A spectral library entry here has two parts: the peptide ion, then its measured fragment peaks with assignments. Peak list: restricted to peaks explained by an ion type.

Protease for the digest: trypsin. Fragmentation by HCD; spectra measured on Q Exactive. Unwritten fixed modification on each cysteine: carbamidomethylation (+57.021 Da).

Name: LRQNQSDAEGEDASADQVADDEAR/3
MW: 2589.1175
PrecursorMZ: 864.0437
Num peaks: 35
187.071 11 int(DA)
244.093 8 int(DQ)
246.156 13 y2
302.098 9 int(GED)
375.198 14 y3
490.223 18 y4
521.750 7 b9++
605.253 25 y5
614.779 9 b11++
640.351 16 b5
672.292 25 b12++
676.288 100 y6
707.814 14 b13++
727.384 8 b6
742.321 14 b14-H2O++
751.334 8 b14++
775.356 50 y7
777.845 7 b15-H2O++
842.414 19 b7
844.367 9 b16++
886.387 11 y8-NH3
903.417 21 y8
908.393 8 b17++
913.446 23 b8
957.930 7 b18++
1018.443 59 y9
1042.487 35 b9
1089.481 43 y10
1099.501 12 b10
1176.510 42 y11
1228.553 21 b11
1247.547 12 y12
1343.585 14 b12
1362.577 13 y13
1414.616 14 b13
Confidence: 99%

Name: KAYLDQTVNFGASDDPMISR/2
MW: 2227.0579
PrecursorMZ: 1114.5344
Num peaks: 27
175.119 19 y1
262.150 12 y2
458.269 7 b4-H2O
476.289 10 b4
573.296 6 b5-H2O
591.314 21 b5
603.328 100 y5
718.355 18 y6
719.369 12 b6
919.488 14 b8
920.409 10 y8
1033.533 12 b9
1048.477 28 y10
1050.504 7 y19++
1105.534 24 p-H2O++
1106.029 39 p-NH3++
1180.592 15 b10
1195.534 16 y11
1308.676 9 b12
1309.586 34 y12
1408.656 13 y13
1509.693 14 y14
1510.705 20 b14
1625.751 35 b15
1637.757 16 y15
1752.779 11 y16
1865.849 6 y17
Confidence: 99%

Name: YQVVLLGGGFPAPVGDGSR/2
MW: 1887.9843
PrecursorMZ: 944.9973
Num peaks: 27
136.076 27 Y immonium
175.119 18 y1
199.144 4 int(VV)
213.160 5 int(VL)
228.134 4 int(QV)
292.129 47 b2
312.227 7 int(VVL)
319.172 18 y3
327.202 5 int(QVV)
391.197 37 b3
440.289 5 int(QVVL)
462.273 4 a4
490.265 16 b4
575.355 6 a5
603.351 17 b5
687.341 19 y7
855.431 61 y9
887.496 4 b9
1002.502 10 y10
1034.570 5 b10
1059.520 15 y11
1116.541 29 y12
1173.563 100 y13
1286.649 44 y14
1399.733 31 y15
1498.799 14 y16
1597.860 6 y17
Confidence: 99%

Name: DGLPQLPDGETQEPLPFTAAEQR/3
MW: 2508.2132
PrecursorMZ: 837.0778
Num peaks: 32
175.119 5 y1
183.149 14 int(LP-CO)
211.144 6 int(LP)
217.133 10 int(PF-CO)
226.118 19 int(PQ)
230.113 4 int(TQ)
245.128 6 int(PF)
258.144 4 a3
286.139 7 b3
303.177 8 y2
339.202 15 int(LPQ)
399.151 5 int(PDGE)
451.229 10 y8-H2O++
454.229 5 int(QLPD)
460.234 42 y8++
503.257 10 y4
511.251 8 b5
565.304 5 y10++
574.294 11 y5
596.340 8 a6
624.335 25 b6
628.255 6 int(PDGETQ)
675.341 24 y6
822.408 10 y7
919.462 100 y8
943.449 11 y17++
1032.545 7 y9
1112.553 5 y20++
1129.598 51 y10
1258.643 8 y11
1380.629 12 b13
1590.766 4 b15
Confidence: 99%

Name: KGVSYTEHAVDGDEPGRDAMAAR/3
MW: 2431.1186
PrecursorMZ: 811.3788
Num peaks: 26
175.119 24 y1
285.190 7 b3
472.740 52 y9++
519.267 17 y5
535.285 11 b5
537.261 100 y10++
623.285 83 y12++
680.804 7 y13++
749.670 7 y21+++
750.005 18 y21+++ M+1
765.852 15 y15++
766.358 17 y15++ M+1
768.683 34 y22+++
793.359 14 b15++
805.375 27 p-H2O+++
805.709 54 p-NH3+++
834.383 26 y16++
898.901 15 y17++
899.398 18 y17++ M+1
949.422 27 y18++
1030.963 21 y19++
1074.475 33 y20++
1152.518 16 y22++
1187.568 30 b11
1359.630 33 b13
1360.601 21 y13
Confidence: 99%

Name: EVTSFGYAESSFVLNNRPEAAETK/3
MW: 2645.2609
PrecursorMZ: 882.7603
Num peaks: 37
189.087 4 int(TS)
201.123 44 a2
211.107 9 b2-H2O
229.118 22 b2
248.160 16 y2
292.129 5 int(SFG)
312.154 18 b3-H2O
330.166 7 b3
399.187 16 b4-H2O
519.276 7 y5
546.255 9 b5-H2O
603.277 9 b6-H2O
744.891 4 y13++
745.374 10 y7
788.409 6 y14++
788.908 7 y14++ M+1
831.924 15 y15++
832.424 20 y15++ M+1
887.935 4 y16-NH3++
896.445 19 y16++
896.943 26 y16++ M+1
931.965 40 y17++
932.462 55 y17++ M+1
1013.498 18 y18++
1013.994 29 y18++ M+1
1033.000 4 y19-H2O++
1033.500 7 y19-NH3++
1042.009 63 y19++
1042.504 100 y19++ M+1
1115.541 22 y20++
1116.038 34 y20++ M+1
1129.555 6 y10
1159.057 18 y21++
1201.077 4 y22-NH3++
1209.587 24 y22++
1242.641 8 y11
1341.704 4 y12
Confidence: 99%